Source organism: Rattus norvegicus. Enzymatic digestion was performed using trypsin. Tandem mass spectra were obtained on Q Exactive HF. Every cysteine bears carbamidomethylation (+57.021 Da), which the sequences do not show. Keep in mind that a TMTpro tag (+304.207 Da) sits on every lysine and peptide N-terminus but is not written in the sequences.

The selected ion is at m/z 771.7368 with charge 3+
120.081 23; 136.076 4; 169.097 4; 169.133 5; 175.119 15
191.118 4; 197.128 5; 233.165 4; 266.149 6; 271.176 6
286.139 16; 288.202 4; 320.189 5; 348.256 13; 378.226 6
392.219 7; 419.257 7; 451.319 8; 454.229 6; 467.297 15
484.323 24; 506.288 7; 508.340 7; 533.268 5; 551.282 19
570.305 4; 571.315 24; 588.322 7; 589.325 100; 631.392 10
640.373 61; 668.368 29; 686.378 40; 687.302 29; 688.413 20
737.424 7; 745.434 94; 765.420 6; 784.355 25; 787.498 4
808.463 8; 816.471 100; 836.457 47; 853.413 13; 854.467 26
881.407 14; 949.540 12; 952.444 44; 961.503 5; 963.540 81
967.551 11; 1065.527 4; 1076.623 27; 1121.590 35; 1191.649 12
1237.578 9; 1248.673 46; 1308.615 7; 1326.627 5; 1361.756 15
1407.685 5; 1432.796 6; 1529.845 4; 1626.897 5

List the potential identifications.
GGST[+79.9663]PPALGDLFAGGFPVLR
Reliability: fairly high

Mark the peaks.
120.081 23 imm F; 136.076 4 unknown; 169.097 4 PA internal; 169.133 5 PV-CO internal; 175.119 15 y1
191.118 4 unknown; 197.128 5 PV internal; 233.165 4 unknown; 266.149 6 PPA internal; 271.176 6 y2-NH3
286.139 16 LGD internal; 288.202 4 y2; 320.189 5 unknown; 348.256 13 unknown; 378.226 6 unknown
392.219 7 unknown; 419.257 7 b2; 451.319 8 unknown; 454.229 6 PALGD internal; 467.297 15 y4-NH3
484.323 24 y4; 506.288 7 b3; 508.340 7 unknown; 533.268 5 unknown; 551.282 19 PPALGD internal
570.305 4 unknown; 571.315 24 unknown; 588.322 7 unknown; 589.325 100 b4-H3PO4; 631.392 10 y5
640.373 61 unknown; 668.368 29 unknown; 686.378 40 b5-H3PO4; 687.302 29 b4; 688.413 20 y6
737.424 7 unknown; 745.434 94 y7; 765.420 6 y15++; 784.355 25 b5; 787.498 4 unknown
808.463 8 unknown; 816.471 100 y8; 836.457 47 unknown; 853.413 13 a6; 854.467 26 b7-H3PO4
881.407 14 b6; 949.540 12 unknown; 952.444 44 b7; 961.503 5 unknown; 963.540 81 y9
967.551 11 b8-H3PO4; 1065.527 4 b8; 1076.623 27 y10; 1121.590 35 unknown; 1191.649 12 y11
1237.578 9 b10; 1248.673 46 y12; 1308.615 7 unknown; 1326.627 5 unknown; 1361.756 15 y13
1407.685 5 unknown; 1432.796 6 y14; 1529.845 4 y15; 1626.897 5 y16

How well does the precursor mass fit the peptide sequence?
The calculated value is m/z 771.7370, and the resulting error is -0.2 ppm.

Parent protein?
WAS/WASL-interacting protein family member 3 (Wipf3, Q9Z0G8), residues 92 to 111.

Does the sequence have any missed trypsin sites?
No site was missed.